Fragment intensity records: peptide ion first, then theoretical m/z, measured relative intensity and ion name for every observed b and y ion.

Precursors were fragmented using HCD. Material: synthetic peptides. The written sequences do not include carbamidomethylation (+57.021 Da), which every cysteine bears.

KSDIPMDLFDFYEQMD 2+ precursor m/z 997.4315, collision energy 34
134.045	32	y1
216.134	7	b2
265.085	65	y2
331.161	30	b3
393.144	21	y3
444.245	100	b4
450.728	2	b8(2+)
522.186	5	y4
524.263	2	b9(2+)
541.298	2	b5
581.776	5	b10(2+)
655.310	7	b11(2+)
672.339	14	b6
685.250	2	y5
736.842	2	b12(2+)
787.365	29	b7
801.363	5	b13(2+)
865.393	2	b14(2+)
900.450	18	b8
1047.518	12	b9
1162.545	31	b10
1309.613	21	b11
1472.677	3	b12

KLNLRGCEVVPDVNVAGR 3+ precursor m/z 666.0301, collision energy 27
175.119	4	y1
232.140	2	y2
242.186	1	b2
303.178	5	y3
402.246	3	y4
414.222	51	y8(2+)
463.756	7	y9(2+)
486.258	12	b8(2+)
513.291	3	y10(2+)
516.289	8	y5
535.792	52	b9(2+)
585.327	68	b10(2+)
615.357	14	y6
633.853	2	b11(2+)
657.827	3	y12(2+)
691.366	2	b12(2+)
730.384	8	y7
740.901	2	b13(2+)
797.922	1	b14(2+)
820.930	1	y15(2+)
827.437	100	y8
877.952	11	y16(2+)
926.505	8	y9
934.494	14	y17(2+)
971.509	5	b8
1025.574	1	y10
1070.578	11	b9
1169.646	15	b10

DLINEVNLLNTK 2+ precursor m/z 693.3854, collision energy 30
147.113	5	y1
229.118	94	b2
248.160	15	y2
342.202	16	b3
362.203	37	y3
456.245	10	b4
475.287	24	y4
522.788	3	y9(2+)
579.330	3	y10(2+)
585.288	13	b5
588.372	13	y5
702.414	53	y6
801.483	53	y7
911.483	5	b8
930.525	34	y8
1044.568	100	y9
1157.652	18	y10

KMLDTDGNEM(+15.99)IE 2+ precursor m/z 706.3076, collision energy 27
148.060	34	y1
260.143	7	b2
261.145	79	y2
373.227	16	b3
408.180	16	y3
438.200	5	b8(2+)
488.254	21	b4
502.721	47	b9(2+)
537.222	3	y4
576.239	99	b10(2+)
589.301	10	b5
632.781	8	b11(2+)
704.328	17	b6
761.350	6	b7
875.393	26	b8
924.362	3	y8
1004.435	52	b9
1151.471	100	b10
1152.473	32	y10
1264.555	12	b11

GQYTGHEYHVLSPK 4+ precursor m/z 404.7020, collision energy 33
147.113	29	y1
186.087	32	b2
244.166	100	y2
272.179	2	y5(2+)
331.198	50	y3
340.708	11	y6(2+)
349.151	10	b3
370.529	10	y9(3+)
389.537	11	y10(3+)
422.240	6	y7(2+)
423.219	16	y11(3+)
444.282	25	y4
477.574	4	y12(3+)
486.761	3	y8(2+)
507.220	1	b5
543.350	22	y5
555.291	19	y9(2+)
583.801	21	y10(2+)
634.325	16	y11(2+)
680.409	8	y6
843.472	10	y7
972.515	9	y8

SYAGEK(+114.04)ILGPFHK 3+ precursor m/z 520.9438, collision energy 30
147.113	14	y1
251.103	47	b2
264.650	4	y4(2+)
284.172	14	y2
293.161	4	y5(2+)
322.140	8	b3
349.703	7	y6(2+)
431.240	3	y3
527.314	16	y8(2+)
528.293	25	y4
585.314	92	y5
591.835	12	y9(2+)
620.346	31	y10(2+)
655.864	100	y11(2+)
698.398	62	y6
737.396	4	y12(2+)
750.342	6	b6
811.482	25	y7
863.426	8	b7
1053.620	5	y8

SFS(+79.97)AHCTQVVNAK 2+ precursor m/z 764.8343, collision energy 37
147.113	97	y1
218.150	97	y2
332.193	100	y3
431.261	50	y4
528.766	23	y9(2+)
759.436	33	y7
919.467	61	y8
1056.526	37	y9